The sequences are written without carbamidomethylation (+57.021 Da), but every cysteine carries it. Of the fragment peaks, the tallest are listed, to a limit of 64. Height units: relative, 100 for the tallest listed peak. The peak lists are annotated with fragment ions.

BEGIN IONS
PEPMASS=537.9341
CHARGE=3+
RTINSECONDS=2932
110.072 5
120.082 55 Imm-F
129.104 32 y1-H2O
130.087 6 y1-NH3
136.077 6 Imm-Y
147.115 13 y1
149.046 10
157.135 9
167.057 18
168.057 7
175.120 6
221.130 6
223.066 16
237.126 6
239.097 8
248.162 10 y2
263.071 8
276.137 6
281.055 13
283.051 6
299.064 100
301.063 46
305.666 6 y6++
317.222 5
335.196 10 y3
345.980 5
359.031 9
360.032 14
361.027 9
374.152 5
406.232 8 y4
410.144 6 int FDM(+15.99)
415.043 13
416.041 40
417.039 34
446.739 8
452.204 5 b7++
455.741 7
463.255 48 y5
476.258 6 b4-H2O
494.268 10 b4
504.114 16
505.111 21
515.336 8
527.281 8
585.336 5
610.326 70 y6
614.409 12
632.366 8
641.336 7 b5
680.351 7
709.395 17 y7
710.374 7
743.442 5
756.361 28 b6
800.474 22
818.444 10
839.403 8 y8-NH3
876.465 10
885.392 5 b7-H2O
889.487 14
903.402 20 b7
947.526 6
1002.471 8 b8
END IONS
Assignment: KTYTFDM(+15.99)VFGASTK
ID confidence: near certain
Elemental formula: C73H110N16O23S | Calculated monoisotopic mass: 1610.7650 Da | Precursor mass error: +9.6 ppm | Share of listed intensity explained: 40% | Source protein: Kinesin-like protein KIF11 (KIF11, P52732) | Organism: Homo sapiens | Precursor neutral mass: 1610.780 Da | Residues the ladder does not order: K1-T4
Probably mixed in: GAFGEVQLVR (2+), giving y1 175.120, b3 276.137, y4 515.336, y5 614.409, y7 800.474

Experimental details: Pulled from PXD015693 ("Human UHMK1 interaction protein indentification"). The sample under study is from Homo sapiens. Conditions of this sample: strain: HEK293T; material: cells; extract: anti-Flag M2 immunoprecipitate, SDS-PAGE gel; method: LCQ Classic ion trap MS/MS. The proteins had been digested by trypsin. For these spectra the fragmentation method was HCD.